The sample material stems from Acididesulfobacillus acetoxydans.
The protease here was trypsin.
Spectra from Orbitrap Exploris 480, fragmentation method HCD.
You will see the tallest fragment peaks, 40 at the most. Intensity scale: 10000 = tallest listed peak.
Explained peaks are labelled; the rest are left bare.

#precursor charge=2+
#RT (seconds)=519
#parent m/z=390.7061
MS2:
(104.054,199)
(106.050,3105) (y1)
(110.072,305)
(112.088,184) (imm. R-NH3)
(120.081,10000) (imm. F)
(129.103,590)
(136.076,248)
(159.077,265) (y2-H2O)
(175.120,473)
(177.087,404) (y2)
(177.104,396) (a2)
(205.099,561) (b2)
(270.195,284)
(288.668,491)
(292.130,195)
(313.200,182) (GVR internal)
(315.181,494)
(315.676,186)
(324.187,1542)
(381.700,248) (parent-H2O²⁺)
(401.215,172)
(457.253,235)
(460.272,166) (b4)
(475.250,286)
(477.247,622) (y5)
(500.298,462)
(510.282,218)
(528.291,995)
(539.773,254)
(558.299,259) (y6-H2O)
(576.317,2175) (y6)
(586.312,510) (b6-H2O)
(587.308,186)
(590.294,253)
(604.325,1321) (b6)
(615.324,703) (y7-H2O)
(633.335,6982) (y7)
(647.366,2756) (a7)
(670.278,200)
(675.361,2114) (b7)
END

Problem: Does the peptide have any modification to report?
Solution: Negative.

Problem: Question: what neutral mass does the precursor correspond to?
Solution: In daltons, 779.398, from (m/z − 1.00728) × 2.

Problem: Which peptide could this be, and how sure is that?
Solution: FGVRGSAS, probability 0.99